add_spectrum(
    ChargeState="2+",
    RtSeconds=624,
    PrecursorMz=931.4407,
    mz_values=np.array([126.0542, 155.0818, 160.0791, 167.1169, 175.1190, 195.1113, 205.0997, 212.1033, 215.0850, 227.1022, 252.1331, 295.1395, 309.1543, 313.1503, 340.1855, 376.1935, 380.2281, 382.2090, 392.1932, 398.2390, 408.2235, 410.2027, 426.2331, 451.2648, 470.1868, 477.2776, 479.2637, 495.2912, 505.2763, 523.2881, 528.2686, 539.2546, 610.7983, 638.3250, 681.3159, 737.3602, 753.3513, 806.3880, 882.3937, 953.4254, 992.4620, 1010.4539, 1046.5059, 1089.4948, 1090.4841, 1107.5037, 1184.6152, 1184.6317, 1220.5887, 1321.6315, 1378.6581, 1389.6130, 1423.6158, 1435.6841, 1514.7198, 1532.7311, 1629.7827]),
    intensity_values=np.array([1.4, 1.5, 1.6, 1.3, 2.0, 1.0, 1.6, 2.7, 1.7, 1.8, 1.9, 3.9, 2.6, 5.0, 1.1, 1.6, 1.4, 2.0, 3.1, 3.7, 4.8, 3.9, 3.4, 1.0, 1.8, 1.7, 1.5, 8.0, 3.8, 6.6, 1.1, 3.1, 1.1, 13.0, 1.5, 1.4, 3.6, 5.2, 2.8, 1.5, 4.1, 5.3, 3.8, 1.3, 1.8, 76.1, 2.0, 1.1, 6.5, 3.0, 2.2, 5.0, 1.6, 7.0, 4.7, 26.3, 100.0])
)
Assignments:
y1 +R: 175.1190
y4 +GGS: 376.1935
y5 +Y: 539.2546
y6 +V: 638.3250
y7 +D: 753.3513
y8 +E: 882.3937
y9 +A: 953.4254
y10 +G: 1010.4539
y11 +P: 1107.5037
y12 +L: 1220.5887
y12^2+: 610.7983
y13 +T: 1321.6315
y14 +G: 1378.6581
y15 +G: 1435.6841
y16 +P: 1532.7311
y17 +P: 1629.7827
y11-H2O: 1089.4948
y11-NH3: 1090.4841
y14-NH3^2+: 681.3159
y16-H2O: 1514.7198
y17-H2O^2+: 806.3880
b2-H2O: 215.0850
b8-H2O: 737.3602
a2: 205.0997
int. PG: 155.0818
int. PP-CO: 167.1169
int. PP: 195.1113
int. PGG: 212.1033
int. PPG: 252.1331
int. PPGG: 309.1543
int. PGGT: 313.1503
int. PPGGT: 410.2027
int. PGGTL: 426.2331
int. PGAED: 470.1868
int. PPGGTL: 523.2881
Best hit: MTPPGGTLPGAEDVYGGSR
Assignment confidence: secure
Other possibilities: none
Modified residues: none
Monoisotopic mass: 1860.8676 Da
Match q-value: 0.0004
Neutral mass: 1860.867 Da
Residues the ladder does not order: M1-T2, G16-S18

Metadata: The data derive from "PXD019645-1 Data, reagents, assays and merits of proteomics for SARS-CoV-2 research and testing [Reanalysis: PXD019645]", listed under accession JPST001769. Protease for the digest: trypsin. Data acquired on Orbitrap Fusion Lumos.